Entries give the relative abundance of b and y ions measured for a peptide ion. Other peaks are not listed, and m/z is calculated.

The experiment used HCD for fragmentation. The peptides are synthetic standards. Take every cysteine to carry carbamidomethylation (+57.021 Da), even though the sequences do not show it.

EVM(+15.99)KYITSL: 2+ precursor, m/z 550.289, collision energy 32
132.102 (Intensität 61) (y1)
219.134 (Intensität 100) (y2)
229.118 (Intensität 9) (b2)
320.182 (Intensität 15) (y3)
376.154 (Intensität 8) (b3)
485.768 (Intensität 2) (y8++)
504.249 (Intensität 4) (b4)
596.329 (Intensität 2) (y5)
667.312 (Intensität 15) (b5)
724.424 (Intensität 14) (y6)
780.396 (Intensität 11) (b6)
871.459 (Intensität 14) (y7)
881.444 (Intensität 4) (b7)

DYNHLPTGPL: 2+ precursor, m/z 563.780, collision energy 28
132.102 (Intensität 2) (y1)
229.155 (Intensität 100) (y2)
279.098 (Intensität 2) (b2)
286.176 (Intensität 33) (y3)
387.224 (Intensität 4) (y4)
449.706 (Intensität 8) (b8++)
484.277 (Intensität 18) (y5)
498.233 (Intensität 10) (b9++)
506.267 (Intensität 1) (y9++)
530.199 (Intensität 26) (b4)
597.361 (Intensität 2) (y6)
643.283 (Intensität 69) (b5)
740.336 (Intensität 4) (b6)
841.384 (Intensität 11) (b7)
848.462 (Intensität 4) (y8)
898.405 (Intensität 39) (b8)

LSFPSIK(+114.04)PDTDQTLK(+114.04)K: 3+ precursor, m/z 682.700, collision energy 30
147.113 (Intensität 7) (y1)
201.123 (Intensität 20) (b2)
348.192 (Intensität 2) (b3)
389.251 (Intensität 17) (y2)
445.245 (Intensität 1) (b4)
474.261 (Intensität 2) (y7++)
502.335 (Intensität 12) (y3)
532.277 (Intensität 2) (b5)
580.301 (Intensität 15) (y9++)
603.382 (Intensität 16) (y4)
645.361 (Intensität 2) (b6)
701.370 (Intensität 27) (y10++)
731.441 (Intensität 11) (y5)
757.912 (Intensität 5) (y11++)
801.428 (Intensität 8) (y12++)
829.425 (Intensität 1) (b14++)
846.468 (Intensität 6) (y6)
849.955 (Intensität 100) (y13++)
887.499 (Intensität 3) (b7)
923.489 (Intensität 12) (y14++)
947.516 (Intensität 8) (y7)
967.005 (Intensität 5) (y15++)
1062.543 (Intensität 3) (y8)
1159.595 (Intensität 66) (y9)
1401.733 (Intensität 5) (y10)

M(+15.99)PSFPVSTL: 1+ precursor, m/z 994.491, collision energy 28
245.095 (Intensität 23) (b2)
320.182 (Intensität 8) (y3)
332.127 (Intensität 7) (b3)
479.196 (Intensität 25) (b4)
516.303 (Intensität 100) (y5)
576.249 (Intensität 5) (b5)
663.371 (Intensität 24) (y6)
675.317 (Intensität 18) (b6)
750.403 (Intensität 3) (y7)
762.349 (Intensität 6) (b7)
847.456 (Intensität 5) (y8)
863.397 (Intensität 4) (b8)

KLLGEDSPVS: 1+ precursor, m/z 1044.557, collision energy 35
205.118 (Intensität 7) (y2)
242.186 (Intensität 10) (b2)
302.171 (Intensität 100) (y3)
355.270 (Intensität 33) (b3)
389.203 (Intensität 20) (y4)
412.292 (Intensität 13) (b4)
541.334 (Intensität 48) (b5)
656.361 (Intensität 82) (b6)
690.294 (Intensität 9) (y7)
743.393 (Intensität 82) (b7)
803.378 (Intensität 14) (y8)
840.446 (Intensität 18) (b8)
916.462 (Intensität 4) (y9)
939.515 (Intensität 38) (b9)

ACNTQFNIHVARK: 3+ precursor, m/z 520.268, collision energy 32
147.113 (Intensität 21) (y1)
232.075 (Intensität 49) (b2)
303.214 (Intensität 6) (y2)
305.693 (Intensität 12) (y5++)
362.235 (Intensität 3) (y6++)
374.251 (Intensität 18) (y3)
419.256 (Intensität 8) (y7++)
473.319 (Intensität 27) (y4)
492.791 (Intensität 30) (y8++)
556.820 (Intensität 17) (y9++)
607.344 (Intensität 46) (y10++)
610.378 (Intensität 47) (y5)
664.365 (Intensität 100) (y11++)
723.462 (Intensität 13) (y6)
744.380 (Intensität 6) (y12++)
837.505 (Intensität 21) (y7)
984.574 (Intensität 28) (y8)
1112.632 (Intensität 11) (y9)